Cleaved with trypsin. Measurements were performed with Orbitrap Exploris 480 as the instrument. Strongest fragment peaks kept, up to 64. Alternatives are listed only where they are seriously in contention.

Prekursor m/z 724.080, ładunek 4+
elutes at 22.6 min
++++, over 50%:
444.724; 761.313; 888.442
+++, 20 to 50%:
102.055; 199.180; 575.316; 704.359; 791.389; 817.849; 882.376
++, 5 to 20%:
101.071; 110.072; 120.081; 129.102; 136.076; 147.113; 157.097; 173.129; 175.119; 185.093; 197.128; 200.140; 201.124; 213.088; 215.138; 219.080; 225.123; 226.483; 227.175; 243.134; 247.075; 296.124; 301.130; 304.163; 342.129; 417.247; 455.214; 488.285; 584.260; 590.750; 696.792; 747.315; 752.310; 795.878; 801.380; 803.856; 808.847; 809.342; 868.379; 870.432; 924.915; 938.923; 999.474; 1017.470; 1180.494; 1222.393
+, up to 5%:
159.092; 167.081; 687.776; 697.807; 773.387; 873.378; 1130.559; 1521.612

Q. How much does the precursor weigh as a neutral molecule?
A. Mass (neutral) 2892.291 Da, computed as (m/z − 1.00728) × 4.

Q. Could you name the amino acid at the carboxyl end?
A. Arginine [R].

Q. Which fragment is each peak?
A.
mz,ion
102.055,imm E
120.081,imm F
157.097,int. PS-CO
167.081,int. PS-H2O
175.119,y1
185.093,int. PS
213.088,int. PD
215.138,int. EI-CO
219.080,a2
225.123,int. EI-H2O
243.134,int. EI
247.075,b2
304.163,y2
342.129,int. PDE
417.247,y3
444.724,y8 2+
455.214,int. PDEI
488.285,y4
575.316,y5
584.260,int. PDEIE
590.750,b9 2+
696.792,b11 2+
704.359,y6
752.310,b12-H2O 2+
761.313,b12 2+
773.387,y7-H2O
791.389,y7
808.847,b13-H2O 2+
809.342,b13-NH3 2+
817.849,b13 2+
870.432,y8-H2O
873.378,b14-H2O 2+
882.376,b14 2+
888.442,y8
938.923,b15 2+
999.474,y9-H2O
1130.559,y10
1180.494,b9
1521.612,b12

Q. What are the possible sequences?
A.
  DMEKEDREFPDEIELEPSESAIER, probability 0.99

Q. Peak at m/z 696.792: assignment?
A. The ion b11 2+ gives the peak at m/z 696.792; it corresponds to the first 11 residues (DMEKEDREFPD), charge 2+.